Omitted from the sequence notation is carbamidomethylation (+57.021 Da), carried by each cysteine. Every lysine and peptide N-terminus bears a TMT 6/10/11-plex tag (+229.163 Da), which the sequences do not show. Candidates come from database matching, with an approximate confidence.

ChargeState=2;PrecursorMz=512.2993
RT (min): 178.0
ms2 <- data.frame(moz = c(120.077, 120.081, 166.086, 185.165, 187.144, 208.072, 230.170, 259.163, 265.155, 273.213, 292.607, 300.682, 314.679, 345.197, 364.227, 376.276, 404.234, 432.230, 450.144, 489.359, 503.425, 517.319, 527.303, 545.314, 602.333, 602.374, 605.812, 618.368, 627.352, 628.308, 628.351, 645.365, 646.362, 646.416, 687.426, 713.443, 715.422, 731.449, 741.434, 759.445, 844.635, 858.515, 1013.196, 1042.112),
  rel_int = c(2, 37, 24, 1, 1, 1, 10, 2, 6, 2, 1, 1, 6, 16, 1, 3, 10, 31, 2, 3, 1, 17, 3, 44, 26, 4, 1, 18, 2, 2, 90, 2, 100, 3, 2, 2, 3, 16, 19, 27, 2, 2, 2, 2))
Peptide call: DSLTLVF
Posterior probability: 0.99
Modifications: only the fixed ones | Elemental formula: C45[13C]4H79N8[15N]O14 | Monoisotopic mass: 1022.5851 Da | Precursor mass error: -1.0 ppm | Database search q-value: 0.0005 | Precursor neutral mass: 1022.584 Da | Cleavage: one end was not made by the enzyme | Residues whose order the peaks leave open: none
Matched peaks: 646.36 -> b4; 628.35 -> b4-H2O; 545.31 -> b3; 120.08 -> F immonium; 432.23 -> b2; 759.45 -> b5; 166.09 -> y1; 741.43 -> b5-H2O; 618.37 -> a4; 517.32 -> a3; 731.45 -> a5; 345.20 -> b1; 404.23 -> a2; 230.17 -> whole tag; 265.16 -> y2; 527.30 -> b3-H2O; 858.52 -> b6

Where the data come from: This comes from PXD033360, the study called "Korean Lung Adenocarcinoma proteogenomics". Material from Homo sapiens was analysed. Experimental condition: material: lung tissue; clinical group: never-smoker lung adenocarcinoma without EGFR or ALK alteration; extract: tryptic peptides, high-pH reversed-phase fraction, global proteome; fraction: 20. For digestion, trypsin was used. MS/MS on Q Exactive, fragmentation by HCD.